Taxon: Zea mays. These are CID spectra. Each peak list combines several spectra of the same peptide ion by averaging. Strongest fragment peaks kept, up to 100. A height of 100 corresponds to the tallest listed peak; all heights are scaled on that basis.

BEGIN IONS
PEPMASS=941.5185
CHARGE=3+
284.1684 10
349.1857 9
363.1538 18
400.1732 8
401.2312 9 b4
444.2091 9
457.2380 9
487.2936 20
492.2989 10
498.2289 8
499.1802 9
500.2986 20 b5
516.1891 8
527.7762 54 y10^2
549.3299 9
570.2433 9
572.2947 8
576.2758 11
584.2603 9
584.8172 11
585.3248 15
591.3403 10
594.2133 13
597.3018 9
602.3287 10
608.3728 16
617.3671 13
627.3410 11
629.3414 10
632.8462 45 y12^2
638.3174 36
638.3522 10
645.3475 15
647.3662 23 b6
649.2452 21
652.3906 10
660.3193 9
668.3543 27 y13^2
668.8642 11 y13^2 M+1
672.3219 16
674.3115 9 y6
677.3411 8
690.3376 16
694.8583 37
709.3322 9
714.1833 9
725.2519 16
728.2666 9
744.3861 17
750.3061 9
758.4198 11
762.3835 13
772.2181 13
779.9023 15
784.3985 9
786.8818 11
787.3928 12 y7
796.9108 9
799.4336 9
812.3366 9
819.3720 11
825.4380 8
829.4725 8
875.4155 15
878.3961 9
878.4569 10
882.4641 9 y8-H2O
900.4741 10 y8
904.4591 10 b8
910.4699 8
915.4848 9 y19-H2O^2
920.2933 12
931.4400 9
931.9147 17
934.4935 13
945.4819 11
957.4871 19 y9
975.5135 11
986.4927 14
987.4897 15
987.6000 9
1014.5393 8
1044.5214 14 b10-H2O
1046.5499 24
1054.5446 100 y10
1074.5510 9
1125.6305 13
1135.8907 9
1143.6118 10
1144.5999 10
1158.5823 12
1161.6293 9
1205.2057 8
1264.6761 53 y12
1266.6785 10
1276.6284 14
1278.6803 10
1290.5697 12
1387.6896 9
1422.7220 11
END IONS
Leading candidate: TTVVVFQEASVGGLVAPLPGLLDQQGAR
Confidence: 90%
Monoisotopic mass: 2821.5338 Da | Intensity explained: 30% | Order not fixed by the main ion series: T1-V4, Q7-E8, A9-V15, P17-L18, D23-R28